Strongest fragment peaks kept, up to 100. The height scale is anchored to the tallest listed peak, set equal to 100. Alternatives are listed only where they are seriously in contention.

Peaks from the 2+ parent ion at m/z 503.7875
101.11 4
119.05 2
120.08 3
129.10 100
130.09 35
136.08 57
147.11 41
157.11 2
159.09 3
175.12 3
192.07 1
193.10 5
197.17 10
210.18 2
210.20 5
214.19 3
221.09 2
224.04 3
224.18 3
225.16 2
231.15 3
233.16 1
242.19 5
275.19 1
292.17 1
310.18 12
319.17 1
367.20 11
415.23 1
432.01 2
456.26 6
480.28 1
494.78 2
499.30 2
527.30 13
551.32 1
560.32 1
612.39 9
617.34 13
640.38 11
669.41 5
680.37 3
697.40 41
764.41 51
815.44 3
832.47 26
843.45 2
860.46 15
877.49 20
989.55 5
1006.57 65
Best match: RGLEALGYK
Estimated confidence: 0.99
Modified residues: none
Elemental formula: C45H75N13O13
Theoretical neutral mass: 1005.5607 Da
Matched intensity: 75%
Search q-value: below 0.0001
From protein: Phosphoglucomutase (pgcA, P18159)
Organism: Bacillus subtilis
Precursor neutral mass: 1005.560 Da
Peaks accounted for:
imm K	101.11
y1-H2O	129.10
y1-NH3	130.09
imm Y	136.08
y1	147.11
int. GY-CO	193.10
int. GY	221.09
y2-H2O	292.17
y2	310.18
y3	367.20
b4	456.26
y4	480.28
p-H2O 2+	494.78
a5	499.30
b5	527.30
y5	551.32
a6	612.39
b6	640.38
a7	669.41
b7	697.40
a8	832.47
b8-NH3	843.45
b8	860.46
p	1006.57

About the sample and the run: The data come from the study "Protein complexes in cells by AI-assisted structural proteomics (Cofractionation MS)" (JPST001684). Sample from Bacillus subtilis subsp. subtilis str. 168. Recorded for this sample: strain: 168. The peptides come from proteins digested with trypsin. The measurements were made on Q Exactive.